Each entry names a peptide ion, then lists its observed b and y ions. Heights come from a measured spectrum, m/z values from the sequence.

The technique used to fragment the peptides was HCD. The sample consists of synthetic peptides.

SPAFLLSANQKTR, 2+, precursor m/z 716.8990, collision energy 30
175.1190 (3.0) y_1
185.0921 (9.0) b_2
256.1292 (22.0) b_3
276.1666 (3.0) y_2
403.1976 (18.0) b_4
404.2616 (1.0) y_3
459.2618 (2.0) y_8(2+)
515.8038 (2.0) y_9(2+)
516.2817 (16.0) b_5
532.3202 (2.0) y_4
589.3380 (8.0) y_10(2+)
624.8566 (3.0) y_11(2+)
629.3657 (7.0) b_6
646.3631 (7.0) y_5
673.3830 (7.0) y_12(2+)
716.3978 (29.0) b_7
717.4002 (100.0) y_6
804.4323 (45.0) y_7
901.4778 (2.0) b_9
917.5163 (44.0) y_8
1030.6003 (28.0) y_9
1177.6688 (11.0) y_10
1248.7059 (8.0) y_11

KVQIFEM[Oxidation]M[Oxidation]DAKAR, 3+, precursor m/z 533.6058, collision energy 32
175.1190 (29.0) y_1
223.1477 (54.8) y_4(2+)
228.1707 (35.5) b_2
246.1561 (51.6) y_2
280.6612 (12.9) y_5(2+)
354.1789 (25.8) y_6(2+)
356.2292 (35.5) b_3
373.2158 (6.5) b_6(2+)
374.2510 (54.8) y_3
427.6966 (45.2) y_7(2+)
445.2881 (90.3) y_4
446.7335 (6.5) b_7(2+)
469.3133 (48.4) b_4
492.2179 (32.2) y_8(2+)
560.3151 (100.0) y_5
565.7521 (96.8) y_9(2+)
616.3817 (25.8) b_5
622.2941 (67.7) y_10(2+)
677.3307 (48.4) b_11(2+)
686.3234 (64.5) y_11(2+)
707.3505 (35.5) y_6
735.8576 (41.9) y_12(2+)
745.4243 (41.9) b_6
854.3859 (16.1) y_7
892.4597 (9.7) b_7
983.4285 (16.1) y_8
1130.4969 (25.8) y_9
1243.5809 (6.5) y_10

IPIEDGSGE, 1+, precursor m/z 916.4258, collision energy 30
205.0819 (7.0) y_2
211.1441 (72.0) b_2
292.1139 (10.0) y_3
324.2282 (20.0) b_3
453.2708 (46.0) b_4
568.2977 (41.0) b_5
593.2050 (24.0) y_6
625.3192 (14.0) b_6
712.3512 (11.0) b_7
803.3417 (100.0) y_8

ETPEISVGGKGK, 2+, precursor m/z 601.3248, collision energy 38
147.1128 (5.0) y_1
204.1343 (20.0) y_2
231.0975 (10.0) b_2
328.1503 (4.0) b_3
332.2292 (11.0) y_3
389.2507 (18.0) y_4
446.2722 (63.0) y_5
486.2797 (38.0) y_10(2+)
545.3406 (31.0) y_6
632.3726 (100.0) y_7
745.4567 (82.0) y_8
874.4993 (44.0) y_9
971.5520 (41.0) y_10

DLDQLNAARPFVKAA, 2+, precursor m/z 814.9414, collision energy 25
229.1183 (16.7) b_2
289.1870 (41.7) y_3
344.1452 (16.7) b_3
472.2038 (25.0) b_4
585.2878 (16.7) b_5
632.3766 (16.7) y_6
643.3724 (33.3) y_12(2+)
700.8859 (25.0) y_13(2+)
757.4279 (25.0) y_14(2+)
770.4175 (100.0) b_14(2+)
788.4777 (8.3) y_7
859.5148 (16.7) y_8
930.5519 (16.7) y_9
997.5061 (41.7) b_9
1044.5948 (41.7) y_10
1157.6790 (16.7) y_11
1241.6273 (8.3) b_11
1340.6957 (41.7) b_12